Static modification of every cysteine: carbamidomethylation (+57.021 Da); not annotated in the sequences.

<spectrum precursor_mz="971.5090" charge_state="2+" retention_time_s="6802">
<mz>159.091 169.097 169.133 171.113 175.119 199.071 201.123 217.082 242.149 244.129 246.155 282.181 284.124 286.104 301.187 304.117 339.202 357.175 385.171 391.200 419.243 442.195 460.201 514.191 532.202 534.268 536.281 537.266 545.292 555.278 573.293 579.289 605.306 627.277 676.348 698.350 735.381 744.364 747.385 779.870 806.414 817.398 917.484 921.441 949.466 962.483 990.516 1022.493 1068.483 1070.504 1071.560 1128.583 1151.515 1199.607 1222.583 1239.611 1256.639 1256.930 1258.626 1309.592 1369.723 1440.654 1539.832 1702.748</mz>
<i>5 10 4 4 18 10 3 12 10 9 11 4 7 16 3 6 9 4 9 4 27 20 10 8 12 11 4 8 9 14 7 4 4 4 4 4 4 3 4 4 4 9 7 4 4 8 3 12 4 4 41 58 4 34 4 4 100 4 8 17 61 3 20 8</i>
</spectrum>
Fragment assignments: 175.119 (y1) | 419.243 (y3) | 534.268 (y4) | 605.306 (y5) | 676.348 (y6) | 747.385 (y7) | 917.484 (y9) | 1071.560 (y11) | 536.281 (y11++) | 1128.583 (y12) | 1199.607 (y13) | 1256.639 (y14) | 1369.723 (y15) | 1539.832 (y17) | 217.082 (b2) | 304.117 (b3) | 460.201 (b5) | 573.293 (b6) | 1239.611 (y14-NH3) | 199.071 (b2-H2O) | 286.104 (b3-H2O) | 385.171 (b4-H2O) | 442.195 (b5-H2O) | 555.278 (b6-H2O) | 545.292 (a6) | 171.113 (internal-GI) | 244.129 (internal-SVG)
Shortlist:
  SESVGIIGAGPGGLAAADMLR	secure
Monoisotopic mass: 1940.9990 Da; Share of listed intensity explained: 70%; Source protein: Glutamate synthase, small subunit (gltD, Q5LLZ4); Organism: Ruegeria pomeroyi; Neutral mass: 1941.003 Da; Stretches of unproven order: S1-E2, P11-G12, G13-L14, M19-L20
Likely co-fragmented peptide: LQFDMSAETDAGVAFDAR (2+), giving 242.149 (b2) | 246.155 (y2) | 579.289 (y5) | 735.381 (y7) | 806.414 (y8) | 921.441 (y9) | 1022.493 (y10) | 1309.592 (y13)

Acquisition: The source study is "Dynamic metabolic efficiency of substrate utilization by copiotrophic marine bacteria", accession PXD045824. The study covers Alteromonas macleodii and Ruegeria pomeroyi DSS-3. Sample details: strain: DSS-3; material: cells; medium: acetate. Protease for the digest: trypsin. Instrument of acquisition: Orbitrap Fusion.